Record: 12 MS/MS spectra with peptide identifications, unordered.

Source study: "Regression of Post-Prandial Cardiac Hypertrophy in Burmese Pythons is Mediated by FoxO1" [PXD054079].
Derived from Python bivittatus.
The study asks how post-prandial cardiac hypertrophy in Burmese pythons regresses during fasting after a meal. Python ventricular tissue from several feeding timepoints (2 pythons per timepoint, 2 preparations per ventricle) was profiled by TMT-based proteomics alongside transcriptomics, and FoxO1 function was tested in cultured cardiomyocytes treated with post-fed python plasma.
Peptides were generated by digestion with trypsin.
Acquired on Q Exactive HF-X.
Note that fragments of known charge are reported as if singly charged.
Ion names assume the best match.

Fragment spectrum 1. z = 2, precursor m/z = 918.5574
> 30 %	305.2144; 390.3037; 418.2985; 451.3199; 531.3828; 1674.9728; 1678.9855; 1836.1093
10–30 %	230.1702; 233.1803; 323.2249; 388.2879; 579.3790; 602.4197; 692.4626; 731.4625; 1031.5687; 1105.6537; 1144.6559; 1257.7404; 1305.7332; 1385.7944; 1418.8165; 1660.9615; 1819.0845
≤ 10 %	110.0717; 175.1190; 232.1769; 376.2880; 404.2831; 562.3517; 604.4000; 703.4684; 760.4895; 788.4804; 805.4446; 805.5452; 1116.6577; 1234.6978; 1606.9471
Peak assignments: 305.2144 is whole tag; 390.3037 is a1; 418.2985 is b1; 451.3199 is y1; 531.3828 is b2; 562.3517 is y2-NH3; 579.3790 is y2; 602.4197 is b3; 692.4626 is y3; 703.4684 is a4; 731.4625 is b4; 760.4895 is a5; 788.4804 is b5; 805.5452 is y4; 1031.5687 is b7; 1105.6537 is y7; 1116.6577 is a8; 1144.6559 is b8; 1234.6978 is y8; 1257.7404 is b9; 1305.7332 is y9; 1385.7944 is b10; 1418.8165 is y10; 1836.1093 is parent
Suggested sequence: (tmtpro)-IIAEGENLLQK(tmtpro) (confidence 99%)
Cleavages seen: 9 of 10 | Protein's organism: Python bivittatus

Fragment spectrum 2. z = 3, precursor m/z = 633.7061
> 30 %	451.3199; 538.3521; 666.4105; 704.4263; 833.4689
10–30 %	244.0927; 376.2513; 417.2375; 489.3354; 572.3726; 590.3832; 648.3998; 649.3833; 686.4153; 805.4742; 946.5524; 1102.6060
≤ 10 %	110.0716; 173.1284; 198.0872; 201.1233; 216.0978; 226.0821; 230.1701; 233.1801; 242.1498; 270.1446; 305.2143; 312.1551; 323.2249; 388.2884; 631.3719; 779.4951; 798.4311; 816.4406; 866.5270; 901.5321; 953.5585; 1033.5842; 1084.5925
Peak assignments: 173.1284 is internal IS-CO; 198.0872 is internal TN-H2O; 201.1233 is internal IS; 216.0978 is internal TN; 226.0821 is internal NE-H2O; 242.1498 is internal LQ; 244.0927 is internal NE; 305.2143 is whole tag; 376.2513 is b1; 451.3199 is y1; 489.3354 is b2; 538.3521 is y2; 572.3726 is b3-H2O; 590.3832 is b3; 648.3998 is y3-H2O; 649.3833 is y3-NH3; 666.4105 is y3; 686.4153 is b4-H2O; 704.4263 is b4; 779.4951 is y4; 805.4742 is a5; 816.4406 is b5-NH3; 833.4689 is b5; 866.5270 is y5; 946.5524 is b6; 953.5585 is y6; 1033.5842 is b7; 1102.6060 is b8-H2O
Suggested sequence: (tmtpro)-ALTNEISSLQSK(tmtpro) (confidence 99%)
Cleavages seen: 11 of 11 | Protein's organism: Python bivittatus

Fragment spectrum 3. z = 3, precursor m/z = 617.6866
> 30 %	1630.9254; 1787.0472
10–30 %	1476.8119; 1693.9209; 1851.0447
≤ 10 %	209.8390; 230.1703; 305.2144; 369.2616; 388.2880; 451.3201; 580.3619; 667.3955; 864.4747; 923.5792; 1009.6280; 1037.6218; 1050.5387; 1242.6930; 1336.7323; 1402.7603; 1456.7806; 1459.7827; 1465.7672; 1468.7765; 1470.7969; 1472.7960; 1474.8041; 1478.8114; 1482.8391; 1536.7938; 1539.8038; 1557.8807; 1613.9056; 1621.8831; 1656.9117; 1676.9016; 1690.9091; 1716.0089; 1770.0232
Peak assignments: 305.2144 is whole tag; 369.2616 is b1(2+); 451.3201 is y1; 580.3619 is y2; 667.3955 is y3; 864.4747 is y5-CH4SO; 923.5792 is b3; 1009.6280 is a4; 1037.6218 is b4; 1050.5387 is y7-CH4SO; 1336.7323 is b7-CH4SO; 1851.0447 is parent
Suggested sequence: (tmtpro)-K(tmtpro)GENM(ox)SEK(tmtpro) (confidence 90%)
Cleavages seen: 6 of 7 | Protein's organism: Python bivittatus

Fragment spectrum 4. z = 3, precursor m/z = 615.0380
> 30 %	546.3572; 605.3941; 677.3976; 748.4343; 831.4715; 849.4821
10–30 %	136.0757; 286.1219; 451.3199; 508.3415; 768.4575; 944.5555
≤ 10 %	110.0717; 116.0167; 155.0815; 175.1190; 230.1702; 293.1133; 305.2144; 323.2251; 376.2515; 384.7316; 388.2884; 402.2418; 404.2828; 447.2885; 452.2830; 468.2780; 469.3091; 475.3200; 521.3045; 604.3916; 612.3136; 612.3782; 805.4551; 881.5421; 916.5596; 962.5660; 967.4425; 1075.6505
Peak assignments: 136.0757 is immonium Y; 155.0815 is internal PG; 305.2144 is whole tag; 376.2515 is b1; 384.7316 is y4(2+); 447.2885 is b2; 451.3199 is y1; 508.3415 is y2; 546.3572 is b3; 605.3941 is y3; 677.3976 is b4; 748.4343 is b5; 768.4575 is y4; 831.4715 is b6-H2O; 849.4821 is b6; 881.5421 is y5; 944.5555 is b7-H2O; 962.5660 is b7; 1075.6505 is b8
Suggested sequence: (tmtpro)-AAVMATLLYPGK(tmtpro) (confidence 99%)
Cleavages seen: 11 of 11 | Protein's organism: Python bivittatus

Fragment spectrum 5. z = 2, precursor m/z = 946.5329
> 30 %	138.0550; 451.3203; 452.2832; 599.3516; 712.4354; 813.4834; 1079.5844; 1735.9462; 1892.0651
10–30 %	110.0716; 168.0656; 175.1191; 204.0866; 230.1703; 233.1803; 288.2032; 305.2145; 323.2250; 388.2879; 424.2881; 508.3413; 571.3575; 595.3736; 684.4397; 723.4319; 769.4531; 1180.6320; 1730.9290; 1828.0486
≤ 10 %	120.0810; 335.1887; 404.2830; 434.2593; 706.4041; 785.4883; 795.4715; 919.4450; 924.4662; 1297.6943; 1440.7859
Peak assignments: 120.0810 is immonium F; 305.2145 is whole tag; 424.2881 is a1; 451.3203 is y1; 452.2832 is b1; 508.3413 is y2; 571.3575 is a2; 595.3736 is y3; 599.3516 is b2; 684.4397 is a3; 706.4041 is y4-NH3; 712.4354 is b3; 723.4319 is y4; 785.4883 is a4; 795.4715 is b4-H2O; 813.4834 is b4; 1079.5844 is y7; 1180.6320 is y8; 1297.6943 is b8; 1440.7859 is y10; 1892.0651 is parent
Suggested sequence: (tmtpro)-FFLTPC(cam)VQSGK(tmtpro) (confidence 99%)
Cleavages seen: 8 of 10 | Protein's organism: Python bivittatus

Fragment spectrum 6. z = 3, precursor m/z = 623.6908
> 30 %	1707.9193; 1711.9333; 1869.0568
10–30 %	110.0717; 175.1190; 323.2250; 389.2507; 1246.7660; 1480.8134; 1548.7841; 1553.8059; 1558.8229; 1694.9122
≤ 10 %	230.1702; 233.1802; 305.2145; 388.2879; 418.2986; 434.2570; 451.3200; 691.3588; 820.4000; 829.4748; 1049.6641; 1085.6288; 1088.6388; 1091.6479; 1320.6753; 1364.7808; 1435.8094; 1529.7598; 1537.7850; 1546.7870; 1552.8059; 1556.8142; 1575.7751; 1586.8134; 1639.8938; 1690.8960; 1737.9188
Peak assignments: 175.1190 is y1; 305.2145 is whole tag; 389.2507 is y3; 434.2570 is b1; 691.3588 is b4; 820.4000 is b5; 1049.6641 is y6; 1364.7808 is y9; 1435.8094 is y10; 1480.8134 is b8; 1869.0568 is parent
Suggested sequence: (tmtpro)-EAGEELK(tmtpro)DLTR (confidence 99%)
Cleavages seen: 6 of 10 | Protein's organism: Python bivittatus

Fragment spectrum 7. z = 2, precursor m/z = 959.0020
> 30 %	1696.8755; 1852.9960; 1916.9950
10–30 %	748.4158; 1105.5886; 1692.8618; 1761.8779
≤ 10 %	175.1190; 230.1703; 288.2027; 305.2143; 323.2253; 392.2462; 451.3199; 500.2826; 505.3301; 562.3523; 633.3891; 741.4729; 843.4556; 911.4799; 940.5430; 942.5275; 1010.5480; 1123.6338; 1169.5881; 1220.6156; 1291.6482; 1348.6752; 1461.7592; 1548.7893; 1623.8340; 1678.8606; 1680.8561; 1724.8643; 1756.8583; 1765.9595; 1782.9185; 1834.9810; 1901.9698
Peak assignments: 175.1190 is y1; 288.2027 is y2; 305.2143 is whole tag; 392.2462 is b1; 500.2826 is y4-CH4SO; 505.3301 is b2; 562.3523 is b3; 633.3891 is b4; 748.4158 is b5; 843.4556 is y7-CH4SO; 911.4799 is b6; 942.5275 is y8-CH4SO; 1010.5480 is b7; 1105.5886 is y9-CH4SO; 1123.6338 is b8; 1169.5881 is y9; 1220.6156 is y10-CH4SO; 1291.6482 is y11-CH4SO; 1348.6752 is y12-CH4SO; 1461.7592 is y13-CH4SO; 1724.8643 is b13-H2O; 1916.9950 is parent
Suggested sequence: (tmtpro)-SLGADYVITEEM(ox)LR (confidence 99%)
Cleavages seen: 10 of 13 | Protein's organism: Python bivittatus

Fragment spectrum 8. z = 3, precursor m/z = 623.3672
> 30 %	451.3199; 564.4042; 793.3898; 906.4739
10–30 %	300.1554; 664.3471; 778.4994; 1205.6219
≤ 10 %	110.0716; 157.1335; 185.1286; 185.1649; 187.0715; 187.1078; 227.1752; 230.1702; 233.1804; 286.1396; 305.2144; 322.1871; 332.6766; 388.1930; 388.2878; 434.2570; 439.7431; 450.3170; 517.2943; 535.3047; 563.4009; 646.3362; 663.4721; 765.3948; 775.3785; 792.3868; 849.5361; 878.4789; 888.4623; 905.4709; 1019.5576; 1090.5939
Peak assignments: 157.1335 is internal LA-CO; 185.1286 is internal LA; 187.0715 is internal AD; 227.1752 is internal IL; 286.1396 is internal ADV; 300.1554 is internal LAD; 305.2144 is whole tag; 434.2570 is b1; 451.3199 is y1; 517.2943 is b2-H2O; 535.3047 is b2; 564.4042 is y2; 646.3362 is b3-H2O; 663.4721 is y3; 664.3471 is b3; 765.3948 is a4; 775.3785 is b4-H2O; 778.4994 is y4; 793.3898 is b4; 849.5361 is y5; 878.4789 is a5; 888.4623 is b5-H2O; 906.4739 is b5; 1019.5576 is b6; 1090.5939 is b7; 1205.6219 is b8
Suggested sequence: (tmtpro)-ETEEILADVLK(tmtpro) (confidence 99%)
Cleavages seen: 10 of 10 | Protein's organism: Python bivittatus

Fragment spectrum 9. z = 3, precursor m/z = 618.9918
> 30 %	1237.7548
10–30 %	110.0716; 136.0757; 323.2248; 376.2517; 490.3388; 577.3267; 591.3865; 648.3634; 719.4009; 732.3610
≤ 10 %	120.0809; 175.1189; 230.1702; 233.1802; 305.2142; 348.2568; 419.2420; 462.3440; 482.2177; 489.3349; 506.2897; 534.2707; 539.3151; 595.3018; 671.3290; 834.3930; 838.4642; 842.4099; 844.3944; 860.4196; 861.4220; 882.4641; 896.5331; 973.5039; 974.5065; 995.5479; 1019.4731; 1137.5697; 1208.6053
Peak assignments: 110.0716 is immonium H; 120.0809 is immonium F; 136.0757 is immonium Y; 175.1189 is y1; 305.2142 is whole tag; 482.2177 is y3; 506.2897 is b2; 577.3267 is b3; 595.3018 is y4; 648.3634 is b4; 719.4009 is b5; 732.3610 is y5; 860.4196 is y6; 882.4641 is b6; 973.5039 is y7; 995.5479 is b7
Suggested sequence: (tmtpro)-SNAAAYLQHLC(cam)FR (confidence 99%)
Cleavages seen: 10 of 12 | Protein's organism: Python bivittatus

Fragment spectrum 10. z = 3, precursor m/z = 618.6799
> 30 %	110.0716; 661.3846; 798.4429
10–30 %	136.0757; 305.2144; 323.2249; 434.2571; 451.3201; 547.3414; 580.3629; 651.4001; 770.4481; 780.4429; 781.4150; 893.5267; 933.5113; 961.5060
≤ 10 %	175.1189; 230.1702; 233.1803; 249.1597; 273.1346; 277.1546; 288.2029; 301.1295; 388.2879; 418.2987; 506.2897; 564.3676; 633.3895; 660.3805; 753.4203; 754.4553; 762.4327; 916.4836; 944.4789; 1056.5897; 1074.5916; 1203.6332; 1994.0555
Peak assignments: 110.0716 is immonium H; 136.0757 is immonium Y; 249.1597 is internal YL-CO; 273.1346 is internal HY-CO; 277.1546 is internal YL; 301.1295 is internal HY; 305.2144 is whole tag; 434.2571 is b1; 451.3201 is y1; 547.3414 is b2; 580.3629 is y2; 633.3895 is a3; 651.4001 is y3; 661.3846 is b3; 762.4327 is y4-H2O; 770.4481 is a4; 780.4429 is y4; 781.4150 is b4-NH3; 798.4429 is b4; 893.5267 is y5; 933.5113 is a5; 944.4789 is b5-NH3; 961.5060 is b5; 1056.5897 is y6; 1074.5916 is b6; 1203.6332 is b7
Suggested sequence: (tmtpro)-ELNHYLEAEK(tmtpro) (confidence 99%)
Cleavages seen: 9 of 9 | Protein's organism: Python bivittatus

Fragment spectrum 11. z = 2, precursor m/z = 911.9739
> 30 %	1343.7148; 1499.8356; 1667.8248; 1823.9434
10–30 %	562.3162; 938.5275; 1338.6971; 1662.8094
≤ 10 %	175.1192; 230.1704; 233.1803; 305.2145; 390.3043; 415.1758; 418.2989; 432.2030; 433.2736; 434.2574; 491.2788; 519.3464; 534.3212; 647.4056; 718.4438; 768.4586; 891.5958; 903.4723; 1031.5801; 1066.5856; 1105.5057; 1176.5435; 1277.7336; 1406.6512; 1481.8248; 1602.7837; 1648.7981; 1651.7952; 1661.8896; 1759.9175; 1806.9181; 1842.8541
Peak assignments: 175.1192 is y1; 305.2145 is whole tag; 390.3043 is a1; 415.1758 is y3-NH3; 418.2989 is b1; 432.2030 is y3; 519.3464 is b2; 647.4056 is b3; 718.4438 is b4; 1031.5801 is b7; 1105.5057 is y10; 1176.5435 is y11
Suggested sequence: (tmtpro)-LTQAQNASSSVPC(cam)R (confidence 90%)
Cleavages seen: 7 of 13 | Protein's organism: Python bivittatus

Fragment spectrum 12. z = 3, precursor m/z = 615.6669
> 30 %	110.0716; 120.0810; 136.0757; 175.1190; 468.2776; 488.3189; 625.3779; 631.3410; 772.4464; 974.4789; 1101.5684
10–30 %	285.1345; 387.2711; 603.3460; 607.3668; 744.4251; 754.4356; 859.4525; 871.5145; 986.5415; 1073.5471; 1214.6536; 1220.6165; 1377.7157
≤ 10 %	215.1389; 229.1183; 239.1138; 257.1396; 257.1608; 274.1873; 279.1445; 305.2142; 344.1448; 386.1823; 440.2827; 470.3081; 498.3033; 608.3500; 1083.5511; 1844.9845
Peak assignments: 110.0716 is immonium H; 120.0810 is immonium F; 136.0757 is immonium Y; 175.1190 is y1; 215.1389 is internal TL; 229.1183 is internal ID; 239.1138 is internal HT; 257.1396 is internal FH-CO; 257.1608 is y2-NH3; 274.1873 is y2; 285.1345 is internal FH; 305.2142 is whole tag; 344.1448 is internal IDD; 386.1823 is internal FHT; 387.2711 is y3; 440.2827 is a1; 468.2776 is b1; 470.3081 is y4-H2O; 488.3189 is y4; 603.3460 is a2; 607.3668 is y5-H2O; 608.3500 is y5-NH3; 625.3779 is y5; 631.3410 is b2; 744.4251 is b3; 754.4356 is y6-H2O; 772.4464 is y6; 859.4525 is b4; 871.5145 is y7; 974.4789 is b5; 986.5415 is y8; 1073.5471 is b6; 1083.5511 is y9-H2O; 1101.5684 is y9; 1214.6536 is y10; 1220.6165 is b7; 1377.7157 is y11; 1844.9845 is parent
Suggested sequence: (tmtpro)-YYIDDVFHTLVR (confidence 99%)
Cleavages seen: 11 of 11 | Protein's organism: Python bivittatus